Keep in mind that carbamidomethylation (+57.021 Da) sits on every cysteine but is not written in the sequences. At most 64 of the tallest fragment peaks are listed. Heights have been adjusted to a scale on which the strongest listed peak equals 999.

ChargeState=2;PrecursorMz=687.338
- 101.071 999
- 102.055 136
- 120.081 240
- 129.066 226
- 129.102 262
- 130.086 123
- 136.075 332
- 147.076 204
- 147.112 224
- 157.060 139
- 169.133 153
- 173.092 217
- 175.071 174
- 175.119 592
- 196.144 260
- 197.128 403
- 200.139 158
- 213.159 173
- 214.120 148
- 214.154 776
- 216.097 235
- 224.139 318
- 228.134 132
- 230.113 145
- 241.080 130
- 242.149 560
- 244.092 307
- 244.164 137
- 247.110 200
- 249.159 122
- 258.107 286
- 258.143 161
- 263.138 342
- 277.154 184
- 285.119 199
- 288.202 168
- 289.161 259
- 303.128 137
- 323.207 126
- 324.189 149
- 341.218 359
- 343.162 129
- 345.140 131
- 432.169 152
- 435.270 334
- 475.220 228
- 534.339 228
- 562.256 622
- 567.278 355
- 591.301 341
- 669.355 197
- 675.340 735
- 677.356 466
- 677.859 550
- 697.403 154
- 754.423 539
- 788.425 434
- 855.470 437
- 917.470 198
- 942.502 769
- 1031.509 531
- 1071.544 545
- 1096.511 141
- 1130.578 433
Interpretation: SSQESTGYVFLR
Confidence in the match: 0.99
Other contenders: n/a
Calculated mass: 1372.6623 Da; Share of listed intensity explained: 36%
Peak labels: 101.071 [imm. Q], 102.055 [imm. E], 120.081 [imm. F], 136.075 [imm. Y], 147.076 [a2], 157.060 [b2-H2O], 175.071 [b2], 175.119 [y1], 285.119 [b3-H2O], 288.202 [y2], 303.128 [b3], 345.140 [int(SQE)], 432.169 [b4], 435.270 [y3], 534.339 [y4], 591.301 [y10-H2O²⁺], 697.403 [y5], 754.423 [y6], 855.470 [y7], 942.502 [y8], 1071.544 [y9]
Probably co-isolated: QLVNEIISGENR [z=2] - 242.149 [b2], 289.161 [y2], 341.218 [b3], 562.256 [y5], 675.340 [y6], 788.425 [y7], 917.470 [y8], 1031.509 [y9], 1130.578 [y10]

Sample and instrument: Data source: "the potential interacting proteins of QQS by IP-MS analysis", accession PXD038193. The sample was prepared from Arabidopsis thaliana. The sample: material: anthers; time: flower stage 12-15; genotype: QQS overexpression (35S:QQS-GFP); extract: anti-GFP immunoprecipitation. Peptides were generated by digestion with trypsin. Spectra from LTQ, fragmentation method HCD.